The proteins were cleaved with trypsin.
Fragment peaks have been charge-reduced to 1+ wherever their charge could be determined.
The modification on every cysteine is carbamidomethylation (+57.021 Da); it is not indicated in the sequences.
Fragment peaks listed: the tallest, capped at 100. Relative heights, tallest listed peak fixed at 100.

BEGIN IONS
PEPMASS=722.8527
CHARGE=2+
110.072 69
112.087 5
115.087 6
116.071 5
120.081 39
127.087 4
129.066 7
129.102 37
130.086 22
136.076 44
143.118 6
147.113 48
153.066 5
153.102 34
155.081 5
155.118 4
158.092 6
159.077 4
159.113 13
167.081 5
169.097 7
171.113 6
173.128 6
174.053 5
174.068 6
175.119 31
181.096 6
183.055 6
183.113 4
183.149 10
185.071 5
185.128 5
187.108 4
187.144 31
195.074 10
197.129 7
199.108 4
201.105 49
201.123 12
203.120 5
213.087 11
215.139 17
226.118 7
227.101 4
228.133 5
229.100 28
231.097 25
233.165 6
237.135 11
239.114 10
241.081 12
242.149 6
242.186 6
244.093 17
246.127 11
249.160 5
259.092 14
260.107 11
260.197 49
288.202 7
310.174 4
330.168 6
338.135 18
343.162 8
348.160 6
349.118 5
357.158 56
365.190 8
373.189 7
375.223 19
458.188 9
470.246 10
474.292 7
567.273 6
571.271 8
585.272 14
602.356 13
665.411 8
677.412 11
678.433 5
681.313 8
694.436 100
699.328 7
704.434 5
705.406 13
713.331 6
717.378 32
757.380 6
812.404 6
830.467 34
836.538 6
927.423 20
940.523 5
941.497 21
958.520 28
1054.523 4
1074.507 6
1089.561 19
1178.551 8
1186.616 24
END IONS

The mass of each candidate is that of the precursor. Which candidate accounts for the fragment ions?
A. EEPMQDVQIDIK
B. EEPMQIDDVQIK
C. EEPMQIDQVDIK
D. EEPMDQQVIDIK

EEPMQIDQVDIK, labeled C. Matched b and y ion counts: 8 for A, 9 for B, 11 for C and 7 for D.

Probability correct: 0.99
Fragment assignments:
147.113  y1+
260.197  y2+
375.223  y3+
474.292  y4+
602.356  y5+
717.378  y6+
830.467  y7+
958.520  y8+
1089.561  y9+
1186.616  y10+
259.092  b2+
129.102  y1-H2O+
130.086  y1-NH3+
242.186  y2-H2O+
941.497  y8-NH3+
241.081  b2-H2O+
338.135  b3-H2O+
231.097  a2+
343.162  int(DQV)
357.158  int(PMQ)
373.189  int(MQI)
458.188  int(DQVD)
470.246  int(PMQI)
585.272  int(PMQID)
713.331  int(PMQIDQ)